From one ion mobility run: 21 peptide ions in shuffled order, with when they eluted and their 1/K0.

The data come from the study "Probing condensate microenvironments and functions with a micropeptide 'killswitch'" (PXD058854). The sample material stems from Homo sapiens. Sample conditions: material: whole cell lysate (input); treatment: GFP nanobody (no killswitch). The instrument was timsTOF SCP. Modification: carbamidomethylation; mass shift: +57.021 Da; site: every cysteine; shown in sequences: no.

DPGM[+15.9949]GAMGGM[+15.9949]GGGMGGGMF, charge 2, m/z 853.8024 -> 1/K0 1.061, RT 39.6 min
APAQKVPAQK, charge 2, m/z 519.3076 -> 1/K0 0.872, RT 10.9 min
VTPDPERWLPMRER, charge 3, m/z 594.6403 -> 1/K0 0.852, RT 36.1 min
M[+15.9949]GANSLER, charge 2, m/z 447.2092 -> 1/K0 0.776, RT 14.7 min
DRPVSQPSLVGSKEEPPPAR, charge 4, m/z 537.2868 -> 1/K0 0.884, RT 20.4 min
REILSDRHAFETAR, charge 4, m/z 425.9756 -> 1/K0 0.769, RT 18.1 min
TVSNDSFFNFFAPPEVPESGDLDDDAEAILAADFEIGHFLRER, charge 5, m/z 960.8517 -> 1/K0 1.087, RT 63.5 min
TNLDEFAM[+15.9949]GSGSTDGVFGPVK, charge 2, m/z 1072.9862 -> 1/K0 1.211, RT 41.8 min
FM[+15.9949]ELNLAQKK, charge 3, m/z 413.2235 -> 1/K0 0.734, RT 23.5 min
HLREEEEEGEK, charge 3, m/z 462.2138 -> 1/K0 0.793, RT 10.6 min
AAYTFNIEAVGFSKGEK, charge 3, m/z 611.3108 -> 1/K0 0.920, RT 40.4 min
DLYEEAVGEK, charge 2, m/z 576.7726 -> 1/K0 0.886, RT 19.2 min
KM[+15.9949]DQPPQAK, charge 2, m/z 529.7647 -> 1/K0 0.828, RT 10.4 min
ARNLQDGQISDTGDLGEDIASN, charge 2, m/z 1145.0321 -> 1/K0 1.240, RT 31.9 min
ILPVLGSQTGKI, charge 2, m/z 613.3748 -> 1/K0 0.937, RT 40.5 min
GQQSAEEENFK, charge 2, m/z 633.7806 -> 1/K0 0.927, RT 13.3 min
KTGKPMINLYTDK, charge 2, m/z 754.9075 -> 1/K0 1.032, RT 22.1 min
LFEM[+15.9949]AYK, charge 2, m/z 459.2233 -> 1/K0 0.786, RT 31.4 min
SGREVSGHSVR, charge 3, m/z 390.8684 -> 1/K0 0.742, RT 10.5 min
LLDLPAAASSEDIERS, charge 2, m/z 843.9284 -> 1/K0 1.083, RT 39.5 min
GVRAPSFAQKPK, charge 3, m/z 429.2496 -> 1/K0 0.772, RT 15.9 min